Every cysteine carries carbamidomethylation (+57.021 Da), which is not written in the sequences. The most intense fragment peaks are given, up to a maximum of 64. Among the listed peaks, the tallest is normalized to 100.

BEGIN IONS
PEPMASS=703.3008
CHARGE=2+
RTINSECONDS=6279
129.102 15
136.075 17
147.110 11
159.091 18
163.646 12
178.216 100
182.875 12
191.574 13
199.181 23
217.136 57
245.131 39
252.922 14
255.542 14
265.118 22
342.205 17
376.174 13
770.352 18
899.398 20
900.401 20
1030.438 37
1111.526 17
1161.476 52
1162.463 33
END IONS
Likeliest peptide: MIMMEMTDFTR (confidence 90%)
Modifications: none
Molecular formula: C58H96N14O18S4
Mass error: -2.8 ppm
Explained intensity: 43%
Cleavages seen: 4 of 10
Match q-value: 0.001
Observed mass: 1404.587 Da
Order not shown by the fragments: M1-I2, M6-R11
Explained peaks:
217.136  a2+
1161.476  y9+
245.131  b2+
1030.438  y8+
900.401  y7+ isotope
899.398  y7+
770.352  y6+
376.174  b3+

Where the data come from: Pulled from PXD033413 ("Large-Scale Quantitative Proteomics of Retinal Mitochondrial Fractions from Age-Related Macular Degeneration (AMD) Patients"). The biological material was derived from Homo sapiens. Digested with trypsin. The spectra were recorded on Orbitrap Fusion Lumos.